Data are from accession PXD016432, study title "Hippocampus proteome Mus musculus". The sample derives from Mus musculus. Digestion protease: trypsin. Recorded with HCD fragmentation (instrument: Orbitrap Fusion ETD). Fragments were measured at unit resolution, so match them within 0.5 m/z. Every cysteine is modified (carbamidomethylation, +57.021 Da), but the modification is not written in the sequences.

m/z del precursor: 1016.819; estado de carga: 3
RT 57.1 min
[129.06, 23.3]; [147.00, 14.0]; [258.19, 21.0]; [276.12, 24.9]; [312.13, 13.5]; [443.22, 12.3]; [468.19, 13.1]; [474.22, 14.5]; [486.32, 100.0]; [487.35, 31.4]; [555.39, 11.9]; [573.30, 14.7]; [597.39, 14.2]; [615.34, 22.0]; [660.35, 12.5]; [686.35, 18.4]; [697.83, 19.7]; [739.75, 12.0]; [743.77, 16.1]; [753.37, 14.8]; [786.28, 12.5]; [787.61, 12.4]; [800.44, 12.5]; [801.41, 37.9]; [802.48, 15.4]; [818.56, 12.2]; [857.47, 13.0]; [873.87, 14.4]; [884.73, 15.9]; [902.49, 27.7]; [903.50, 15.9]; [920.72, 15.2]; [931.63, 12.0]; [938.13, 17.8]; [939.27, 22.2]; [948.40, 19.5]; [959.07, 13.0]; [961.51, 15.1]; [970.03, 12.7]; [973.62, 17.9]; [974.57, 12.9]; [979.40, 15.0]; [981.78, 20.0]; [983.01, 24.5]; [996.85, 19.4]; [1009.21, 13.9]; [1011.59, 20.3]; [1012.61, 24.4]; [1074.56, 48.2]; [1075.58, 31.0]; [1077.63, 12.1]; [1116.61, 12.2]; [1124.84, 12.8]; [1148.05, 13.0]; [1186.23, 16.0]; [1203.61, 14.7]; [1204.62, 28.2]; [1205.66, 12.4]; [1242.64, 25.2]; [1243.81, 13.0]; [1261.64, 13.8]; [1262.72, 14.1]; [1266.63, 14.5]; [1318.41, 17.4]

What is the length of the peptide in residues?
It contains 26 residues.

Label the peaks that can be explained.
- 147.00: y1+
- 276.12: y2+
- 486.32: y4+
- 615.34: y5+
- 961.51: y7+
- 1204.62: y9+
- 996.85: y16++
- 474.22: b4+
- 573.30: b5+
- 686.35: b6+
- 902.49: b8+
- 1203.61: b11+
- 129.06: y1-H2O+
- 555.39: b5-H2O+
- 1242.64: b12-H2O+
- 801.41: y6+ or b7+
- 1124.84: y19++ or b20++
- 487.35: y4+ isotope
- 903.50: b8+ isotope
- 1205.66: y9+ isotope
- 1243.81: b12-H2O+ isotope

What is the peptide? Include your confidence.
MKLTVIDTPGFGDQINNENCWEPIEK
ID confidence: secure

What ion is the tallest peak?
The ion at m/z 486.32 is y4+, corresponding to the last 4 residues (PIEK), charge 1+.

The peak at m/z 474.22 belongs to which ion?
m/z: 474.22 | Ion: b4+ | Description: the first 4 residues (MKLT), charge 1+

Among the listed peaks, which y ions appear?
y1, y2, y4, y5, y7, y9 and y16.

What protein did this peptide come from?
Neuronal-specific septin-3 (Septin3, Q9Z1S5), residues 119 to 144.